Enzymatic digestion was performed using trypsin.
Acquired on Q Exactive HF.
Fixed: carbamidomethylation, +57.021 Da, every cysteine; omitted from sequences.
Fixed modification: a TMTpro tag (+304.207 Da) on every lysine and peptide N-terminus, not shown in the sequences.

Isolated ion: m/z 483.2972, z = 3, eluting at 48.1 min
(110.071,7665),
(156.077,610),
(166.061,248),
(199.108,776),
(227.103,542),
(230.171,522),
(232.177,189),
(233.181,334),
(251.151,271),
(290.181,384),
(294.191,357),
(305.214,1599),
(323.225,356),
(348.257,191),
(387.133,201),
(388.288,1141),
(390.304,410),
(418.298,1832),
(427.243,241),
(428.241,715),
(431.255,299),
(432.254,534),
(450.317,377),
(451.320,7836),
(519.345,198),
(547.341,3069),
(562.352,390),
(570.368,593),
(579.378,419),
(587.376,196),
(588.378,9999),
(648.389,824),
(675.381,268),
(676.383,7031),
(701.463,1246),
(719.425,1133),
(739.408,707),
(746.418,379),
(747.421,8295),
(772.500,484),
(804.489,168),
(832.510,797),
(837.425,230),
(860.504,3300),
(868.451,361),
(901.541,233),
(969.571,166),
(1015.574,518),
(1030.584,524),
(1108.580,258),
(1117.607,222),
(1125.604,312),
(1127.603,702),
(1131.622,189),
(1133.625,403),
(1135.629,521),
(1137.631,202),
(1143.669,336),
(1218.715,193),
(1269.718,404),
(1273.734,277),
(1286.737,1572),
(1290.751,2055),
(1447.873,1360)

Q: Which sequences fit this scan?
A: {"LEEALHK": 0.99}

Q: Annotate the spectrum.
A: 451.320 = y1 +K, 588.378 = y2 +H, 701.463 = y3 +L, 772.500 = y4 +A, 901.541 = y5 +E, 1030.584 = y6 +E, 418.298 = b1 +L, 547.341 = b2 +E, 676.383 = b3 +E, 747.421 = b4 +A, 860.504 = b5 +L, 570.368 = y2-H2O, 390.304 = a1, 519.345 = a2, 648.389 = a3, 719.425 = a4, 832.510 = a5, 1447.873 = precursor, 251.151 = LH internal, 110.071 = imm H, 305.214 = intact tag